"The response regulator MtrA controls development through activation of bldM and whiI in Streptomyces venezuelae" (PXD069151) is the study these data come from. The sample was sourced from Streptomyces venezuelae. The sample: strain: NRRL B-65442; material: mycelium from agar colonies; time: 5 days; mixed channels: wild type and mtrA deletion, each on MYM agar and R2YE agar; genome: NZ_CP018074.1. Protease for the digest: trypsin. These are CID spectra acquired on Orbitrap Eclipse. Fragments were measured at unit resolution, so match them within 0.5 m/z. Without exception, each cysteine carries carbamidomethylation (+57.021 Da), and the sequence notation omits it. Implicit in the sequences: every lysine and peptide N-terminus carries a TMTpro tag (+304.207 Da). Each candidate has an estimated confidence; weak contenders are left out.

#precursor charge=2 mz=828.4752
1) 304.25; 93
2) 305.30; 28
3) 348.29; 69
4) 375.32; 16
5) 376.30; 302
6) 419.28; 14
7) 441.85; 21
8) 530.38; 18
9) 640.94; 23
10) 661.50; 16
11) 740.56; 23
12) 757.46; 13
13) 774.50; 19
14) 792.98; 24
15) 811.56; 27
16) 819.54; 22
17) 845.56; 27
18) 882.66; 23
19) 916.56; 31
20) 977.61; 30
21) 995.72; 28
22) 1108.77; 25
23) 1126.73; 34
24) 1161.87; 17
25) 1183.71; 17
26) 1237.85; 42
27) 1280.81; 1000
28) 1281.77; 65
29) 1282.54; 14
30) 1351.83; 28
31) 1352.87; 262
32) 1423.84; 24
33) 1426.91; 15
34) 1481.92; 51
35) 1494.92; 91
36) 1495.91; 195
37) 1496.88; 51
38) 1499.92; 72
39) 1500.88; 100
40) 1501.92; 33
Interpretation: APGPIAALLEDER
Certainty: good
Modifications: only the fixed ones | Precursor mass error: +8.7 ppm | Share of listed intensity explained: 74% | Protein match: N-acetylglucosamine-6-phosphate deacetylase (nagA, A0A5P2AV19) | Residues: 222-234 | Organism: Streptomyces venezuelae
Identified fragments:
  1280.81 y12
  376.30 b1
  1352.87 b11
  304.25 y2
  348.29 a1
  1281.77 y12 isotope
  1481.92 b12
  1237.85 b10
  1126.73 y10
  916.56 y8
  977.61 b8-H2O
  995.72 b8
  811.56 b6
  845.56 y7
  640.94 y12++
  740.56 b5
  882.66 b7
  819.54 prec-H2O++
  774.50 y6
  1183.71 y11
  661.50 y5
  419.28 y3
  757.46 y6-NH3